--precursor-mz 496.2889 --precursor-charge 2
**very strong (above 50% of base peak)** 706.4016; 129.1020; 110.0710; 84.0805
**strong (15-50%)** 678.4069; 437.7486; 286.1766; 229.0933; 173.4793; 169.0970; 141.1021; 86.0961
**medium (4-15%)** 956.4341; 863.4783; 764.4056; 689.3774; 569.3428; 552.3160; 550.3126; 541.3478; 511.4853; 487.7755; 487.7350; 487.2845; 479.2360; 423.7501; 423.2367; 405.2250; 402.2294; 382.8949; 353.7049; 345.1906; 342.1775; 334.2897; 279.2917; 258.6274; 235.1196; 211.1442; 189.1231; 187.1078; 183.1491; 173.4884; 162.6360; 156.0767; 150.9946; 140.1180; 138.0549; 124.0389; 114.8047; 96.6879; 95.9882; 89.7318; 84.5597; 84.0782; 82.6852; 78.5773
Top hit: KVNNIHPAV (confidence 99%)
Mods: none
Molecular formula: C44H74N14O12
Monoisotopic mass: 990.5611 Da
Precursor mass error: +2.2 ppm
Backbone bonds with an ion: 6 of 8
Observed mass: 990.563 Da
Order not shown by the fragments: N3-I5
Fragment matches: imm. K-NH3 84.0805; imm. L/I 86.0961; imm. H 110.0710; y2 189.1231; b2-NH3 211.1442; y3 286.1766; internal NNI 342.1775; b6-NH3 2+ 345.1906; b6 2+ 353.7049; b7 2+ 402.2294; y4-H2O 405.2250; y4 423.2367; b8 2+ 437.7486; internal NNIH 479.2360; precursor-H2O 2+ 487.2845; precursor-NH3 2+ 487.7755; a5 541.3478; b5-NH3 552.3160; b5 569.3428; a6 678.4069; b6-NH3 689.3774; b6 706.4016; y7 764.4056; y8 863.4783

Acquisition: Sample origin: Homo sapiens. The analysis was done without digesting the sample with a protease. Mass spectrometer Orbitrap Fusion, fragmentation HCD.